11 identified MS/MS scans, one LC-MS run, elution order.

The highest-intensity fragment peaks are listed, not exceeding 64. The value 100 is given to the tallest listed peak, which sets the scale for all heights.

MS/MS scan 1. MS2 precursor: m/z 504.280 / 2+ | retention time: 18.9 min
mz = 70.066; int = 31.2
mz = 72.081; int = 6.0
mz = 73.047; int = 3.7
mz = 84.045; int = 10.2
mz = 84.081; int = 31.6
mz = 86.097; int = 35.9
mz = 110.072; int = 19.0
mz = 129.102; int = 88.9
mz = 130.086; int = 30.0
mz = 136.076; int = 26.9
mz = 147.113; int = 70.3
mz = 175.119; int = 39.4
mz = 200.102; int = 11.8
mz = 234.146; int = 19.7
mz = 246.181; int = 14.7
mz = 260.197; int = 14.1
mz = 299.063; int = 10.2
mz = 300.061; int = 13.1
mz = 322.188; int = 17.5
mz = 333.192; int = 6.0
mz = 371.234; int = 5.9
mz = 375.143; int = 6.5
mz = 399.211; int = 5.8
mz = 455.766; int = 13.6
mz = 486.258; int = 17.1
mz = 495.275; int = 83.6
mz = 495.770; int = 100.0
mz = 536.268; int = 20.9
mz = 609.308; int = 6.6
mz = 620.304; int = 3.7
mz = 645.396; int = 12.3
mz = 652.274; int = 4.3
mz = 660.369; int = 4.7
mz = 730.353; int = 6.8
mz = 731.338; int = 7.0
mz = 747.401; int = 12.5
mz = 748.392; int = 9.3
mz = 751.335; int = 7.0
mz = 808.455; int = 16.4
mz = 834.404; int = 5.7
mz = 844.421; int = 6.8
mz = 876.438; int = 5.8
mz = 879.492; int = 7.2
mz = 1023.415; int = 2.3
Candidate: QAYKEQIK
Assignment confidence: 99%
Share of listed intensity explained: 65%
Order not shown by the fragments: K4-E5
Interpreted peaks:
495.77  prec-NH3++
129.10  y1-H2O
495.28  prec-H2O++
147.11  y1
86.10  immonium L/I
84.08  immonium K-NH3
130.09  y1-NH3
136.08  immonium Y
808.46  y6
260.20  y2
645.40  y5
200.10  b2
84.05  immonium E-H2O
879.49  y7
731.34  b6-NH3
730.35  b6-H2O
844.42  b7-NH3
371.23  y3-NH3
620.30  b5

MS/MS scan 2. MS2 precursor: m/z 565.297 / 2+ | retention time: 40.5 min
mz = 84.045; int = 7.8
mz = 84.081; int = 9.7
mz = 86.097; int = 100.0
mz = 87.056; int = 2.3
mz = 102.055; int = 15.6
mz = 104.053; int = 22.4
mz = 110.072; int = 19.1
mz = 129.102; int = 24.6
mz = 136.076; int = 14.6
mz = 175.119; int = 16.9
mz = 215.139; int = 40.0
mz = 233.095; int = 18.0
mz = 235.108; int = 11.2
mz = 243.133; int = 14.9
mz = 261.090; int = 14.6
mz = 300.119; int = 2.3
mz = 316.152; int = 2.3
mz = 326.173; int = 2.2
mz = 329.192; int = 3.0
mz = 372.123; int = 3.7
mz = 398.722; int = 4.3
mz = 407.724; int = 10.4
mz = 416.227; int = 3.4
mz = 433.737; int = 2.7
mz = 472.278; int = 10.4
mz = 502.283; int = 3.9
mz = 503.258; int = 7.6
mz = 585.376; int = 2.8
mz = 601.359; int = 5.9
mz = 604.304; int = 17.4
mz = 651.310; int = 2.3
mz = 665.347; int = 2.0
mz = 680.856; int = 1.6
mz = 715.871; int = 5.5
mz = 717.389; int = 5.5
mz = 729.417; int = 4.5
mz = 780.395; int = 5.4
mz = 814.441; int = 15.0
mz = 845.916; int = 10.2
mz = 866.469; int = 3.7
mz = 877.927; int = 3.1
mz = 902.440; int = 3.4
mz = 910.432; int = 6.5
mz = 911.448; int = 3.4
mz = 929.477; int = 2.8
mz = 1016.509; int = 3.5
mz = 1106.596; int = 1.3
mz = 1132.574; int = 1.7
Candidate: ISDPLTSSPGR
Assignment confidence: 99%
Share of listed intensity explained: 40%
Protein match: DNA replication licensing factor MCM2 (Mcm2, P97310)
Order not shown by the fragments: P9-G10
Interpreted peaks:
86.10  immonium L/I
604.30  y6
175.12  y1
814.44  y8
407.72  y8++
503.26  y5
717.39  y7
398.72  y8-H2O++
1016.51  y10
416.23  y4
911.45  y9-H2O
329.19  y3
929.48  y9
316.15  b3
300.12  int. SDP
326.17  int. DPL

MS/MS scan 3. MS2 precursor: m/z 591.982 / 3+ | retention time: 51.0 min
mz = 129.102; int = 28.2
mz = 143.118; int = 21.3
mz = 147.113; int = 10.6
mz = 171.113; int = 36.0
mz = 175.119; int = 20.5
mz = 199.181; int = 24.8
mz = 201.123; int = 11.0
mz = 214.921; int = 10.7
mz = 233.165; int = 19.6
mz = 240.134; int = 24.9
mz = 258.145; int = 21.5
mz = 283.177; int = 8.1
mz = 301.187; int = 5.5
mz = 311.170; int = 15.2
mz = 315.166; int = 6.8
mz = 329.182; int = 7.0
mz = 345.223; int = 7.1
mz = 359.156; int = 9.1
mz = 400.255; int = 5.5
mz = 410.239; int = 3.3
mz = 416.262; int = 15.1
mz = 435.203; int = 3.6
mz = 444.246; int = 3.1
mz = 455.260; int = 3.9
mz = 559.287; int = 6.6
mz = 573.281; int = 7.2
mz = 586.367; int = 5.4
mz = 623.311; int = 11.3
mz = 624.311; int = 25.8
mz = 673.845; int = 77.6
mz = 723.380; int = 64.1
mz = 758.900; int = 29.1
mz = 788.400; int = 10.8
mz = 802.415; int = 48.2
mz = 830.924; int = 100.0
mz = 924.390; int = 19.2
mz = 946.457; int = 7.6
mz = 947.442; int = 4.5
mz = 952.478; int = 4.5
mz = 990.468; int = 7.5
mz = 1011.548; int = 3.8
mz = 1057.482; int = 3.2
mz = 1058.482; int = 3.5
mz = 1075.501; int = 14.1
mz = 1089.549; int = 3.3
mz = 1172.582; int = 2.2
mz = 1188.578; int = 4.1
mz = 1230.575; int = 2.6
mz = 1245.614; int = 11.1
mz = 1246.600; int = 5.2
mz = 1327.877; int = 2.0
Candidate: LGSAVVTRGDECGLALGR
Assignment confidence: 99%
Share of listed intensity explained: 69%
Protein match: Delta-1-pyrroline-5-carboxylate synthase (Aldh18a1, Q9Z110)
Order not shown by the fragments: T7-R8, G9-C12, G13-L14, L16-G17
Interpreted peaks:
830.92  y17++
673.85  y13++
723.38  y14++
802.42  y16++
171.11  b2
758.90  y15++
624.31  y12++
240.13  b3-H2O
258.15  b3
143.12  a2
175.12  y1
311.17  b4-H2O
416.26  y4
201.12  int. VT
990.47  y10
345.22  y3
329.18  b4
315.17  int. GSAV
301.19  a4
586.37  y6
1188.58  b12
410.24  b5-H2O

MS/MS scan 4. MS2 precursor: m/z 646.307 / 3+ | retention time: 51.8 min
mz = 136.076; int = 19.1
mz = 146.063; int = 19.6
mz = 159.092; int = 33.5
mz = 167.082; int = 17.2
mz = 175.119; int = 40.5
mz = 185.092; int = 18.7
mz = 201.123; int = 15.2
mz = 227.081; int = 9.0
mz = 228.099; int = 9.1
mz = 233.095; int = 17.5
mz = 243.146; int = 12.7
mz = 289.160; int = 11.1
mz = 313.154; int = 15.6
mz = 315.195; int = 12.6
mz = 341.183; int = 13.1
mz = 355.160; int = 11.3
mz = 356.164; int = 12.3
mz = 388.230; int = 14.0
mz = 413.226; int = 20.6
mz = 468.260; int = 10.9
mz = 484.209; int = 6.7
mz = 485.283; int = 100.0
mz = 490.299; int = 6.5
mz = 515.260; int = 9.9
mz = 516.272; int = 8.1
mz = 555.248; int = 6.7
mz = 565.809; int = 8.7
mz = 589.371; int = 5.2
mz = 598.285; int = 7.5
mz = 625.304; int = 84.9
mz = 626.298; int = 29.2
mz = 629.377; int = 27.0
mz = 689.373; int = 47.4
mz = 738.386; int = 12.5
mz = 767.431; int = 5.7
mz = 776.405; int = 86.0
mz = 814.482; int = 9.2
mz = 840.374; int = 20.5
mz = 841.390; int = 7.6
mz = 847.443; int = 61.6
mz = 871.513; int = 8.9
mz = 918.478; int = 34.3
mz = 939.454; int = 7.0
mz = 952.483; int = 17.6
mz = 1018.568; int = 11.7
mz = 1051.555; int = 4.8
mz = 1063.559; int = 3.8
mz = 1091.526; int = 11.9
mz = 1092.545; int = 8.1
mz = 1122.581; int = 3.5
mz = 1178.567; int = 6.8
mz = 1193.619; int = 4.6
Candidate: EMPEQEAAVDVIPDHTR
Assignment confidence: 99%
Share of listed intensity explained: 23%
Protein match: Zinc finger protein 318 (Znf318, Q99PP2)
Order not shown by the fragments: E1-E6, D10-V11, P13-D14, H15-T16
Interpreted peaks:
625.30  y5
175.12  y1
413.23  y3
952.48  y8
233.10  a2
313.15  y5++
738.39  y6
355.16  int. PEQ
1051.56  y9
1193.62  y11
1122.58  y10

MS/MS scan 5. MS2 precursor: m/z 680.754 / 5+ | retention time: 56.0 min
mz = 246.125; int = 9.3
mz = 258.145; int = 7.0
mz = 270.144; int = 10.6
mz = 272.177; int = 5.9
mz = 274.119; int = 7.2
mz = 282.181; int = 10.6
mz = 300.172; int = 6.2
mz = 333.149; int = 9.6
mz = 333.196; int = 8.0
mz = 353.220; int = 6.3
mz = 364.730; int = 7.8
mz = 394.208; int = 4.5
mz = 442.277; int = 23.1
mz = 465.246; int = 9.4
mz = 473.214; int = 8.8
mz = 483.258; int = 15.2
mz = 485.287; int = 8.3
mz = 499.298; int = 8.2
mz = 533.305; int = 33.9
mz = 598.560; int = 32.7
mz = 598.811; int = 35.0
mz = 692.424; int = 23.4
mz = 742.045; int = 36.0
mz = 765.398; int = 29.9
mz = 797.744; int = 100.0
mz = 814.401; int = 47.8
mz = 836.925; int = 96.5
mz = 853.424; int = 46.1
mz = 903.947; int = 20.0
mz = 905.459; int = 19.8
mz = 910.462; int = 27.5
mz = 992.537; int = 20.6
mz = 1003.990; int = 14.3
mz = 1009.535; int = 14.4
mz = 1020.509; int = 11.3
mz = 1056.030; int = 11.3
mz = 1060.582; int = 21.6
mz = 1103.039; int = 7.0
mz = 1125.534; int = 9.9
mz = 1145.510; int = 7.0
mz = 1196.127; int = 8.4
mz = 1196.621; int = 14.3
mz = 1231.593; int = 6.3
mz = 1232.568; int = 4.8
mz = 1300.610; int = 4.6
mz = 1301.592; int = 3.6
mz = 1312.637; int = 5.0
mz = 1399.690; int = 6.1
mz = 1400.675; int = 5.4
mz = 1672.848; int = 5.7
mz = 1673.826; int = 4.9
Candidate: VGTPQPATTGVPALATQHPPEEEVHYHLPVAR
Assignment confidence: 90%
Share of listed intensity explained: 50%
Protein match: Msx2-interacting protein (Spen, Q62504)
Order not shown by the fragments: V1-T3, P4-Q5, P6-G10, A13-Q17, P19-V24, H25-Y26, H27-L28, P29-R32
Interpreted peaks:
797.74  y21+++
836.93  y14++
765.40  y20+++
910.46  b10
692.42  y6
442.28  y4
992.54  y8
905.46  y15++
483.26  b5
1009.54  b11
1196.62  y21++ iso1
270.14  int. PAT
282.18  int. PAL
465.25  b5-H2O
1196.13  y21++
258.15  b3
353.22  int. PALA
1672.85  y14
394.21  int. PQPA

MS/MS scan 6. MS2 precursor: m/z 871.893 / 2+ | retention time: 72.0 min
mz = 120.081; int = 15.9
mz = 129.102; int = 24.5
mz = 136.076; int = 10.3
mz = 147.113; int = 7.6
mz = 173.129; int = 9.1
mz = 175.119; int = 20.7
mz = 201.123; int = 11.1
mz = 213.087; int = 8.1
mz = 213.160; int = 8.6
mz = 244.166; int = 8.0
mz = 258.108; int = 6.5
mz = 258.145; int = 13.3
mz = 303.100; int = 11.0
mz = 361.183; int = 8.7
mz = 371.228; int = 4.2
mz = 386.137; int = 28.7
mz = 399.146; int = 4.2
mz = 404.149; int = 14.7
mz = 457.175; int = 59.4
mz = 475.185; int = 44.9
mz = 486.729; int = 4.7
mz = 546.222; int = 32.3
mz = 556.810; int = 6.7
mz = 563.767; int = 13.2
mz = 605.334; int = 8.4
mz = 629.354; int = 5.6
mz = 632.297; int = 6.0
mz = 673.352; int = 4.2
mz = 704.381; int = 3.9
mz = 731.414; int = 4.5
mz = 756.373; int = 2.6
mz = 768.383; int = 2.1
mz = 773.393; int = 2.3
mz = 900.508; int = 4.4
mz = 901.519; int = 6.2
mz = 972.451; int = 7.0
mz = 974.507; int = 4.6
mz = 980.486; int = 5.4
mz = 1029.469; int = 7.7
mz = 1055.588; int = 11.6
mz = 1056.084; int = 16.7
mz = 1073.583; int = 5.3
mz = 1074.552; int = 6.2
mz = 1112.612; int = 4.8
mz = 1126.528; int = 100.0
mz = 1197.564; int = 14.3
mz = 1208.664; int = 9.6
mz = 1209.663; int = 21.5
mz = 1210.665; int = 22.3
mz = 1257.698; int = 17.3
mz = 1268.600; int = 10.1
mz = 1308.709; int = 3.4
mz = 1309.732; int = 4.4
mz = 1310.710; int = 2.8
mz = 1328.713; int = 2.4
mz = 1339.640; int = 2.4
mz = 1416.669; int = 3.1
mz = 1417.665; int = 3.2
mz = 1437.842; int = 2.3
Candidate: (+42.01)-METAAAPGPGWAAEGER
Assignment confidence: 99%
Share of listed intensity explained: 55%
Protein match: Fibrosin (Fbrs, A0A1N9PTV1)
Order not shown by the fragments: M1-E2, P9-W11, A12-E14, G15-E16
Interpreted peaks:
1126.53  y11
457.18  b4-H2O
475.19  b4
546.22  b5
386.14  b3-H2O
175.12  y1
404.15  b3
1197.56  y12
563.77  y11++
303.10  b2
1268.60  y13
361.18  y3
1029.47  y10
972.45  y9
258.11  int. AEG
632.30  y6
486.73  y9++
1339.64  y14

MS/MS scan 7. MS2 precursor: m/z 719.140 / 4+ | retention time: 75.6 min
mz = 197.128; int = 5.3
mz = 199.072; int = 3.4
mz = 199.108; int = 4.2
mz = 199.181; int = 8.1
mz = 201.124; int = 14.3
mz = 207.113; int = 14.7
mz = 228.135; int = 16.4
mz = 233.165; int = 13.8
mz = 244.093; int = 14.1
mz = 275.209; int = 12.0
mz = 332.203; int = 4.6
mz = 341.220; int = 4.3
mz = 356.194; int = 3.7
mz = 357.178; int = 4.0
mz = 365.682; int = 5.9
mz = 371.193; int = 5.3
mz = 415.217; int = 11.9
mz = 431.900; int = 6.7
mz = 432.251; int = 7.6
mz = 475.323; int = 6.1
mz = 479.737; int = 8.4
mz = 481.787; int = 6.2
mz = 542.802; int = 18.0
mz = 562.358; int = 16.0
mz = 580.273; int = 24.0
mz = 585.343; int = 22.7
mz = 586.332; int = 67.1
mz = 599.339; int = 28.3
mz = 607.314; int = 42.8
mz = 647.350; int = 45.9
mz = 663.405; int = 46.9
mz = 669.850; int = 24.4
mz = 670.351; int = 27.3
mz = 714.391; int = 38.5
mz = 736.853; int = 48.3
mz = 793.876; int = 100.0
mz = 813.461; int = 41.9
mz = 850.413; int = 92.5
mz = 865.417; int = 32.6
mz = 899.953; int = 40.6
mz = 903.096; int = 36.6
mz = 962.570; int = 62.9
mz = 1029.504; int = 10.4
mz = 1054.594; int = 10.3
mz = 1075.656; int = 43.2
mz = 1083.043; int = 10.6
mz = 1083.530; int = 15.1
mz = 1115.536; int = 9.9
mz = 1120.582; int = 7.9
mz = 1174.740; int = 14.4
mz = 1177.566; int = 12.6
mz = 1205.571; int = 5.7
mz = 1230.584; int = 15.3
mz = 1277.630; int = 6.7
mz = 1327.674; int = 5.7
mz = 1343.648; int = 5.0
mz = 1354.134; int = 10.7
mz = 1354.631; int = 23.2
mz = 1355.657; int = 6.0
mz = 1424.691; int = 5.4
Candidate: ISAIHILDVLVLNGSDVREQHFNQR
Assignment confidence: 90%
Share of listed intensity explained: 36%
Protein match: Cap-specific mRNA (nucleoside-2'-O-)-methyltransferase 1 (Cmtr1, Q9DBC3)
Order not shown by the fragments: I1-S2, A3-D8, G14-D16, V17-R25
Interpreted peaks:
793.88  y13++
850.41  y14++
962.57  b9
736.85  y12++
1075.66  b10
607.31  y9++
899.95  y15++
201.12  b2
432.25  b8++
481.79  b9++

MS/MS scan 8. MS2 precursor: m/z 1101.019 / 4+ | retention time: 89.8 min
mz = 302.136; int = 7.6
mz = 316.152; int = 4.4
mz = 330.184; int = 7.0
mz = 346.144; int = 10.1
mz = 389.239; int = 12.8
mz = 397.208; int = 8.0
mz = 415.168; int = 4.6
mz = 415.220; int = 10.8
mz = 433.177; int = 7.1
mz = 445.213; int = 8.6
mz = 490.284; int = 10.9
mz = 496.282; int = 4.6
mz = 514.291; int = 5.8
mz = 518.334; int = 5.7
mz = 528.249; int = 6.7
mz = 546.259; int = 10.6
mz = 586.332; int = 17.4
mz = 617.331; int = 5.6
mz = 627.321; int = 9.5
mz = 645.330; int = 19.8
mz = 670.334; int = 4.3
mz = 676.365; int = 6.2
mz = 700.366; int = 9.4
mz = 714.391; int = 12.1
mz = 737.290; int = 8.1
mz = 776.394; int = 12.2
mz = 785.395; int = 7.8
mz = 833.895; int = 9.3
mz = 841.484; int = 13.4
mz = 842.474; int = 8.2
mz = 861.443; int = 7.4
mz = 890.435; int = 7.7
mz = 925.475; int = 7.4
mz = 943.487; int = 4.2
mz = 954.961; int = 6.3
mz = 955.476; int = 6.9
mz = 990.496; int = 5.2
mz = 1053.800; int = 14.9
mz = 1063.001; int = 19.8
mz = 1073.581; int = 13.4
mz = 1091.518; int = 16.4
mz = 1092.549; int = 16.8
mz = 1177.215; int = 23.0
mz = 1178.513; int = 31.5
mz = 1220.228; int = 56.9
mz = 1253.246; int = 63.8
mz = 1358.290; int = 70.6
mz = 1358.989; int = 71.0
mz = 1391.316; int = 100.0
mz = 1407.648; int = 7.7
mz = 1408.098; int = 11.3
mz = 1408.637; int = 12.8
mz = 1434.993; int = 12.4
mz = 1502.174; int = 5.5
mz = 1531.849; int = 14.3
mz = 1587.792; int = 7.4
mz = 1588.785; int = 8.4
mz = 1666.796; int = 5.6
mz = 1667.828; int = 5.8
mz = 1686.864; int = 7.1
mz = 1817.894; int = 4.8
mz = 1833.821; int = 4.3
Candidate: VMVDSLVEQEIRTSVMTQDDSEELPREYMEANWTLEK
Assignment confidence: 90%
Share of listed intensity explained: 21%
Protein match: Nuclear pore complex protein Nup107 (Nup107, Q8BH74)
Order not shown by the fragments: V1-V3, S5-L6, V7-R12, T13-S14, T17-D20, S21-E22, P25-M29, A31-N32, L35-K37
Interpreted peaks:
1063.00  y17++
645.33  b6
389.24  y3
490.28  y4
627.32  b6-H2O
700.37  b12++
833.90  y13++
445.21  b4
1588.79  b14 iso1
785.40  b14-H2O++
890.44  y14++
1407.65  y23++
1587.79  b14
861.44  y7
1686.86  b15
330.18  b3
954.96  y15++
676.37  y5
1666.80  y13
617.33  a6
990.50  y8
1817.89  b16

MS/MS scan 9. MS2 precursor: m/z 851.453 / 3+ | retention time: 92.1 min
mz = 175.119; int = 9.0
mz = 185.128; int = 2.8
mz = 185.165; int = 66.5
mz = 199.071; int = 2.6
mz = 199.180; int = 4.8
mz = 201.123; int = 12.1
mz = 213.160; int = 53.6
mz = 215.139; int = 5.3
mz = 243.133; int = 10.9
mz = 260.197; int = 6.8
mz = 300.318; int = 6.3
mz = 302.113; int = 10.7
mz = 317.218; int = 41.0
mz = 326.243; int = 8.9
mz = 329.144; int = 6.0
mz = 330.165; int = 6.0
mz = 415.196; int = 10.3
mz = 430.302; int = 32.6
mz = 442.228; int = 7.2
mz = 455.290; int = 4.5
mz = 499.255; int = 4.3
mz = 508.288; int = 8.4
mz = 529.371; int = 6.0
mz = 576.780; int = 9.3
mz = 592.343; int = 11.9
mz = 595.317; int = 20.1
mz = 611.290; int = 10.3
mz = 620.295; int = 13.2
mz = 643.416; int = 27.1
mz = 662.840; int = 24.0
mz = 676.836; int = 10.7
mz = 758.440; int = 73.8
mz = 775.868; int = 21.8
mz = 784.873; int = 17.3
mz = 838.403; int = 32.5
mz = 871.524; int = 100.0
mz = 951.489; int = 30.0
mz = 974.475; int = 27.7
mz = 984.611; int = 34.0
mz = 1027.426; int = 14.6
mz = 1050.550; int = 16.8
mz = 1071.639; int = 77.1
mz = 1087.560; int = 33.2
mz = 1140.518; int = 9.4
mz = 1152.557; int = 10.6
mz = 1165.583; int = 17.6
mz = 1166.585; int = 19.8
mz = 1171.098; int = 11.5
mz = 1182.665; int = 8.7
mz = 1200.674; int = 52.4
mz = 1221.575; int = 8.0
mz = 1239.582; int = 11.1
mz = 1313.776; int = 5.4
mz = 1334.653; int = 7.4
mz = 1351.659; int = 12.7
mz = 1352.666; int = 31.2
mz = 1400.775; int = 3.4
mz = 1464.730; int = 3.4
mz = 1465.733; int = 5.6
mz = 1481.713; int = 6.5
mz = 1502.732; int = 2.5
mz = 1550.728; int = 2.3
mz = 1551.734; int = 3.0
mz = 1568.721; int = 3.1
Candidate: LVLEHSKDDDSLESLLDNVIGLK
Assignment confidence: 99%
Share of listed intensity explained: 70%
Protein match: Protein virilizer homolog (Virma, A2AIV2)
Order not shown by the fragments: L1-V2, S6-D10, L22-K23
Interpreted peaks:
871.52  y8
1071.64  y10
758.44  y7
185.17  a2
213.16  b2
1200.67  y11
317.22  y3
984.61  y9
430.30  y4
1352.67  b12
643.42  y6
775.87  b14-H2O++
784.87  b14++
620.30  b11++
201.12  int. SL
592.34  b5
1239.58  b11
243.13  int. LE
676.84  b12++
1152.56  b10
611.29  b11-H2O++
576.78  b10++
326.24  b3
1182.67  y11-H2O
1221.58  b11-H2O
1334.65  b12-H2O
442.23  int. LDNV
260.20  y2
1481.71  b13
330.17  int. SLE
529.37  y5
329.14  int. DNV
1313.78  y12
215.14  int. LE-CO
455.29  b4
1551.73  b14-H2O iso1
1550.73  b14-H2O

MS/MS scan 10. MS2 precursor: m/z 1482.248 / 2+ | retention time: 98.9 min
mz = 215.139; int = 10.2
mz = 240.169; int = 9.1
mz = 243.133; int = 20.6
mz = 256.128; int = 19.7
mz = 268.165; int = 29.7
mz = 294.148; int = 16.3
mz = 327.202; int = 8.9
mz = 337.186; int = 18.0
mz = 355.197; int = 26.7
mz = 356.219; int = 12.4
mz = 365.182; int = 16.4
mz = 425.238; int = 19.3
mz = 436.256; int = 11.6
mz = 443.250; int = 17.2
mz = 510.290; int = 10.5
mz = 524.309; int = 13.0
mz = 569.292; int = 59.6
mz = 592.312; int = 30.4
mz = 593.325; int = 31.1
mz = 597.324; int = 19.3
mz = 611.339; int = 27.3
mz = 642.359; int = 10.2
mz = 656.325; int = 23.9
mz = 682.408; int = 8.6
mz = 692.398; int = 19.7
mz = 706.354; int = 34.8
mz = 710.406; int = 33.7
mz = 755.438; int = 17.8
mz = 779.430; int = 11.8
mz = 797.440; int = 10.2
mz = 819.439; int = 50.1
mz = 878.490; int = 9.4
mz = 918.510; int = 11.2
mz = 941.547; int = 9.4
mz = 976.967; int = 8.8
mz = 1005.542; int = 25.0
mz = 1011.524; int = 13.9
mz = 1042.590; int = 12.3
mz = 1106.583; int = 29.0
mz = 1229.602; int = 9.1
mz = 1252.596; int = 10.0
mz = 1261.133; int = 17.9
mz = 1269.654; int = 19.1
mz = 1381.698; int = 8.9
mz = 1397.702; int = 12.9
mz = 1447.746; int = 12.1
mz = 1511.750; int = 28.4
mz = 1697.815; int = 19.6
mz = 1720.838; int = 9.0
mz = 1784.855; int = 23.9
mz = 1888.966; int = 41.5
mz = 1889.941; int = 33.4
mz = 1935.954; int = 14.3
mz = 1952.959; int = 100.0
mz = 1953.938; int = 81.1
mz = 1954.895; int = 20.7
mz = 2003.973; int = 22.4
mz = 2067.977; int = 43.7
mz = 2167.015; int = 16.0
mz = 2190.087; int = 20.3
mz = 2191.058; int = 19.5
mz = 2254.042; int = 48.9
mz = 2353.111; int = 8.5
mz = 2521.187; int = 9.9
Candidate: ELLSPAVSVDPASWNQYTSVLNGGLAM(+15.99)K
Assignment confidence: 99%
Share of listed intensity explained: 75%
Protein match: Sal-like protein 4 (Sall4, Q8BX22)
Order not shown by the fragments: E1-L2, P5-A6, P11-A12, G23-L25, M27-K28
Interpreted peaks:
1952.96  y18
569.29  int. PAVSVD
819.44  y8
2254.04  y21
2067.98  y19
706.35  y7
710.41  b7
593.33  b6-H2O
592.31  y6
268.17  int. PAV
1106.58  y11
1511.75  y14
611.34  b6
355.20  int. SPAV
1005.54  y10
1784.86  y16
2003.97  y19-CH4SO
243.13  b2
2190.09  y21-CH4SO
692.40  b7-H2O
256.13  int. SPA
1697.82  y15
425.24  b4-H2O
1269.65  y12
1261.13  y24++
755.44  y8-CH4SO
443.25  b4
365.18  y3
294.15  y2
2167.02  y20
1935.95  y18-NH3
1011.52  b10
1397.70  y13
356.22  b3
1042.59  y11-CH4SO
1447.75  y14-CH4SO
779.43  b8-H2O
918.51  y9
642.36  y7-CH4SO
215.14  a2
797.44  b8
1252.60  y24-NH3++
878.49  b9-H2O
327.20  int. VLN
976.97  y18++
682.41  a7
2353.11  y22

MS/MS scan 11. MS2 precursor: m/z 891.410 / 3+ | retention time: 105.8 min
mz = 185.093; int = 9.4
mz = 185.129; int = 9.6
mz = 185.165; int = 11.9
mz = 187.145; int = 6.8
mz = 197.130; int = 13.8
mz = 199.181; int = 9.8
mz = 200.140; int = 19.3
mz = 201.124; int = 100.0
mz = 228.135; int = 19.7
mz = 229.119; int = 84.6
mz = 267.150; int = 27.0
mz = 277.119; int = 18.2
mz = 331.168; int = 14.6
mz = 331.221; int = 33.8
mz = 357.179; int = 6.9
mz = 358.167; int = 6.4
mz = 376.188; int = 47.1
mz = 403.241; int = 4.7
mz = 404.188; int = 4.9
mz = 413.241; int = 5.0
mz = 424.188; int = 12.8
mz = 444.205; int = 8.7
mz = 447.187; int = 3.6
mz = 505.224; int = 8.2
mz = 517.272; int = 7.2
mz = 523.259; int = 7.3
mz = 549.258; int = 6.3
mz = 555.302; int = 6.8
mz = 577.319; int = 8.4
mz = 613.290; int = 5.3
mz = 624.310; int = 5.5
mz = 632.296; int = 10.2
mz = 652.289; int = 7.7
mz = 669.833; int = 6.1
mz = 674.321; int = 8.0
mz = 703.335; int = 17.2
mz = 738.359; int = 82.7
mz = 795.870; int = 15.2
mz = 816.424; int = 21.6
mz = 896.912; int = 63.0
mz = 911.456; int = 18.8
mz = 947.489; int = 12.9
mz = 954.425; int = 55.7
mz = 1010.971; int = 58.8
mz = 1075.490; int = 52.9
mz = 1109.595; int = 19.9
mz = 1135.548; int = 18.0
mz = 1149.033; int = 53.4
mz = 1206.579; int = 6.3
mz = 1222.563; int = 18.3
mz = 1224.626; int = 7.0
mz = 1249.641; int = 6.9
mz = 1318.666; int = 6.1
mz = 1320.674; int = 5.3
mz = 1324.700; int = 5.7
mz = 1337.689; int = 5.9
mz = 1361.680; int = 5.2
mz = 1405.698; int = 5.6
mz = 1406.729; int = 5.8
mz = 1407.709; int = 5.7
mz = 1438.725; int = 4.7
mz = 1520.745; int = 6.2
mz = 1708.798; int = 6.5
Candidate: DLFFELDAMDHLESFIAECDRR
Assignment confidence: 99%
Share of listed intensity explained: 63%
Protein match: Putative RNA-binding protein Luc7-like 1 (Luc7l, Q9CYI4)
Order not shown by the fragments: D1-L2, A8-M9, E13-E18, C19-D20
Interpreted peaks:
201.12  a2
229.12  b2
738.36  y12++
896.91  y15++
1010.97  y17++
954.43  y16++
1149.03  y19++
1075.49  y18++
376.19  b3
331.22  y2
1222.56  y20++
277.12  int. FE
795.87  y13++
424.19  int. FFE
185.13  int. IA
523.26  b4
549.26  y4
669.83  y11++
613.29  y10++

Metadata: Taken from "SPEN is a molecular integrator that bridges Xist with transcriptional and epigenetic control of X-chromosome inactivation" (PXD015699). The sample was sourced from Mus musculus. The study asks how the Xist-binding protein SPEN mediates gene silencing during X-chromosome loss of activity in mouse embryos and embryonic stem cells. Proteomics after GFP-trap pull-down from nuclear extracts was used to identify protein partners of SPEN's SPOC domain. Experimental condition: material: nuclear extract; extract: GFP-trap immunoprecipitate. Digestion of the proteins employed trypsin. The peptide ions were fragmented by HCD; the mass spectrometer was Q Exactive HF-X.